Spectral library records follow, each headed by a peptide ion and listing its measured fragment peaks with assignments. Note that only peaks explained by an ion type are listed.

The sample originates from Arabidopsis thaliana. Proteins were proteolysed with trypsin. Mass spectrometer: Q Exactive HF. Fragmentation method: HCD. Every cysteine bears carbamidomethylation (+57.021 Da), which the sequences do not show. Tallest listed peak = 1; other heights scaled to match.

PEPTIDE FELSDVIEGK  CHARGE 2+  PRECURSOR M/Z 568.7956
120.081; 1.00 F immonium
249.123; 0.84 a2
277.118; 0.68 b2
860.473; 0.50 y8
747.387; 0.34 y7
201.124; 0.21 internal LS
333.177; 0.17 y3
204.134; 0.14 y2
446.263; 0.14 y4
129.102; 0.13 y1-H2O
315.166; 0.12 y3-H2O
415.218; 0.11 internal LSDV
545.325; 0.11 y5
989.513; 0.11 y9
660.355; 0.10 y6
102.056; 0.08 E immonium
147.113; 0.07 y1
302.134; 0.07 internal SDV
130.086; 0.06 y1-NH3
183.112; 0.03 internal LS-H2O
316.151; 0.02 y3-NH3
284.124; 0.02 internal SDV-H2O
390.199; 0.02 b3
243.135; 0.02 internal EL
215.138; 0.01 internal EL-CO
Match confidence: 99%

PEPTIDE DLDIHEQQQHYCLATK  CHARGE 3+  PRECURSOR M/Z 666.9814
201.123; 1.00 a2
344.145; 0.67 b3
771.859; 0.50 y12++
229.119; 0.41 b2
110.072; 0.36 H immonium
147.113; 0.31 y1
129.103; 0.29 y1-H2O
885.912; 0.23 y14++
130.086; 0.23 y1-NH3
248.159; 0.22 y2
755.372; 0.21 y6
703.332; 0.18 y11++
590.945; 0.17 y14+++
892.426; 0.17 y7
319.196; 0.08 y3
828.906; 0.08 y13++ M+1
661.307; 0.08 p-NH3+++
876.893; 0.08 y14-H2O++
267.109; 0.08 internal HE
136.075; 0.07 Y immonium
841.366; 0.07 b13++ M+1
592.306; 0.07 y5
552.602; 0.06 y13+++
230.149; 0.06 y2-H2O
660.969; 0.06 p-H2O+++
828.403; 0.05 y13++
762.839; 0.05 y12-H2O++
840.872; 0.05 b13++
251.148; 0.05 internal IH
704.326; 0.04 b11++
705.317; 0.04 b6-H2O
101.071; 0.04 Q immonium
239.114; 0.03 internal HE-CO
Match confidence: 99%

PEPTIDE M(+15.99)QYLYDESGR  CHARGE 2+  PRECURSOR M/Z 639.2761
726.310; 1.00 y6
439.167; 0.90 b3
1002.448; 0.74 y8
839.382; 0.56 y7
136.076; 0.54 Y immonium
563.241; 0.51 y5
276.100; 0.50 b2
175.119; 0.22 y1
212.103; 0.20 b2-CH4SO
102.056; 0.16 E immonium
375.165; 0.15 b3-CH4SO
Match confidence: 99%

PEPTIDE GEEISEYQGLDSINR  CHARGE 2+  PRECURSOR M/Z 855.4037
316.113; 1.00 b3
1281.602; 0.97 y11
187.071; 0.76 b2
774.407; 0.70 y7
489.277; 0.48 y4
1065.526; 0.27 y9
1194.567; 0.25 y10
902.464; 0.23 y8
Match confidence: 99%